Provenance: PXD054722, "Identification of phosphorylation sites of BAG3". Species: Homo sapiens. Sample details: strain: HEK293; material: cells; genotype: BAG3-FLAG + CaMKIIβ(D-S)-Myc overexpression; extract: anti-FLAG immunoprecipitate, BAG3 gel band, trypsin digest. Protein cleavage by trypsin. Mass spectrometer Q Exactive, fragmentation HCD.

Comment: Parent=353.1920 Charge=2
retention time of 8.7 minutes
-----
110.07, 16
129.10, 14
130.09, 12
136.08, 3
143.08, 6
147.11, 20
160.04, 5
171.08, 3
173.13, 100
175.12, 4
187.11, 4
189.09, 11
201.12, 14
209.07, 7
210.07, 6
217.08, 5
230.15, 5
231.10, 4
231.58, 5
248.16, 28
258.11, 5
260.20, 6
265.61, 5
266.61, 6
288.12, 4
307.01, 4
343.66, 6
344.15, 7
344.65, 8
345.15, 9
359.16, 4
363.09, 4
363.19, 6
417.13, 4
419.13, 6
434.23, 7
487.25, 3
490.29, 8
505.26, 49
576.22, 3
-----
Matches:
  SLAADTK (prob. 0.99)
Modified residues: none | Formula: C29H52N8O12 | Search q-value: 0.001 | Protein's organism: Homo sapiens | Measured neutral mass: 704.369 Da
Identified fragments:
-----
110.07, 16 <n/a>
129.10, 14 <y1-H2O>
130.09, 12 <y1-NH3>
136.08, 3 <n/a>
143.08, 6 <int(AA)>
147.11, 20 <y1>
160.04, 5 <n/a>
171.08, 3 <n/a>
173.13, 100 <a2>
175.12, 4 <n/a>
187.11, 4 <n/a>
189.09, 11 <int(DT-CO)>
201.12, 14 <b2>
209.07, 7 <n/a>
210.07, 6 <n/a>
217.08, 5 <int(DT)>
230.15, 5 <y2-H2O>
231.10, 4 <n/a>
231.58, 5 <n/a>
248.16, 28 <y2>
258.11, 5 <int(AAD)>
260.20, 6 <n/a>
265.61, 5 <n/a>
266.61, 6 <n/a>
288.12, 4 <int(ADT)>
307.01, 4 <n/a>
343.66, 6 <n/a>
344.15, 7 <n/a>
344.65, 8 <n/a>
345.15, 9 <n/a>
359.16, 4 <int(AADT)>
363.09, 4 <n/a>
363.19, 6 <y3>
417.13, 4 <n/a>
419.13, 6 <n/a>
434.23, 7 <y4>
487.25, 3 <y5-H2O>
490.29, 8 <n/a>
505.26, 49 <y5>
576.22, 3 <n/a>
-----